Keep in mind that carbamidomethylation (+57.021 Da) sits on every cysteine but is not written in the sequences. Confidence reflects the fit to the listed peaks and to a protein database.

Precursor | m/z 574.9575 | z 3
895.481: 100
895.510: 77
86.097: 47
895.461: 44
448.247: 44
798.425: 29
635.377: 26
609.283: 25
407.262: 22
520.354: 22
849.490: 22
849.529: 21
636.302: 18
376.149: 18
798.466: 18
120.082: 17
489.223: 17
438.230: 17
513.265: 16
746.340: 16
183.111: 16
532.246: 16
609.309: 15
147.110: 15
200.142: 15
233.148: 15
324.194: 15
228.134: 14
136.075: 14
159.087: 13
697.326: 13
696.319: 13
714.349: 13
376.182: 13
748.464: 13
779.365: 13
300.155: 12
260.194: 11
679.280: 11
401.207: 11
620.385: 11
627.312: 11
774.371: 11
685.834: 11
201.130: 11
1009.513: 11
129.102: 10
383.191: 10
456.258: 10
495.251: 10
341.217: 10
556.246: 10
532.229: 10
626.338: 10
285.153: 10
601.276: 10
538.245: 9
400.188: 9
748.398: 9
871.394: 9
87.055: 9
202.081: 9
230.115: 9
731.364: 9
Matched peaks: 147.11 [y(1) +K], 260.19 [y(2) +L], 407.26 [y(3) +F], 520.35 [y(4) +I], 635.38 [y(5) +D], 798.43 [y(6) +Y], 895.48 [y(7) +P], 448.25 [y(7)++], 228.13 [b(2) +QV], 341.22 [b(3) +L], 513.27 [b(5) +DG], 627.31 [b(6) +N], 714.35 [b(7) +S], 129.10 [y(1)-H2O], 324.19 [b(3)-NH3], 438.23 [b(4)-H2O], 495.25 [b(5)-H2O], 609.31 [b(6)-H2O], 696.32 [b(7)-H2O], 697.33 [b(7)-NH3], 200.14 [a(2)], 202.08 [int(NS)], 376.15 [int(PYD)], 636.30 [int(PYDIF)], 86.10 [imm(L/I)], 87.06 [imm(N)], 120.08 [imm(F)], 136.08 [imm(Y)]
Rank 1: QVLDGNSNPYDIFLK (prob. 0.99)
Mods: none
Monoisotopic mass: 1721.8625 Da
Explained intensity: 51%
Cleavages seen: 12 of 14
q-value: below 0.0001
Protein match: Discoidin domain-containing receptor 2 (DDR2, Q16832)
Protein positions: 139-153
Measured neutral mass: 1721.851 Da
Order taken from the database: Q1-V2, D4-G5

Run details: The analysed material came from Homo sapiens. Protein digestion was performed with trypsin. The peptides were measured on TripleTOF 5600.